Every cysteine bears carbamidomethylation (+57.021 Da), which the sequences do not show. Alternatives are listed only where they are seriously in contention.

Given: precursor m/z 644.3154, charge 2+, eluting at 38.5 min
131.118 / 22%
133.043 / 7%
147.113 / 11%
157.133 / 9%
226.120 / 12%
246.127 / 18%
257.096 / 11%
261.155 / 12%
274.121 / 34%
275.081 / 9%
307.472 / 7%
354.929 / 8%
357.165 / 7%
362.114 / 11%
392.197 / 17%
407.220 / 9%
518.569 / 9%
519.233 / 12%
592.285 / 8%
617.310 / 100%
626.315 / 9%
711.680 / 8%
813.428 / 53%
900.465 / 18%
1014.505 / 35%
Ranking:
#1 LCNSPVPQMGGK | 0.99
PTMs: only the fixed ones
Elemental formula: C53H90N16O17S2
Precursor mass error: +4.0 ppm
Matched intensity: 76%
Backbone bonds with an ion: 7 of 11
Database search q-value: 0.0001
Protein: Thrombospondin-2 (Thbs2, Q03350)
Stretches of unproven order: L1-C2, P5-V6, P7-Q8
Ions assigned: 133.043 C(cam) immonium, 147.113 y1, 226.120 int PQ, 246.127 a2, 261.155 y3, 274.121 b2, 275.081 int CN, 362.114 int CNS, 392.197 y4, 407.220 y8^2, 617.310 y6, 813.428 y8, 900.465 y9, 1014.505 y10

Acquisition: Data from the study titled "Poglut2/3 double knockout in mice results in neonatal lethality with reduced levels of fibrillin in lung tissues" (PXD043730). The sample derives from Mus musculus. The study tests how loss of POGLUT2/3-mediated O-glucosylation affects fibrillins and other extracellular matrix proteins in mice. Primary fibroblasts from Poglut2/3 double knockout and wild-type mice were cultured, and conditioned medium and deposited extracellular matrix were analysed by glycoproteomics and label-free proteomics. For digestion, trypsin was used. MS instrument: Q Exactive | fragmentation: HCD.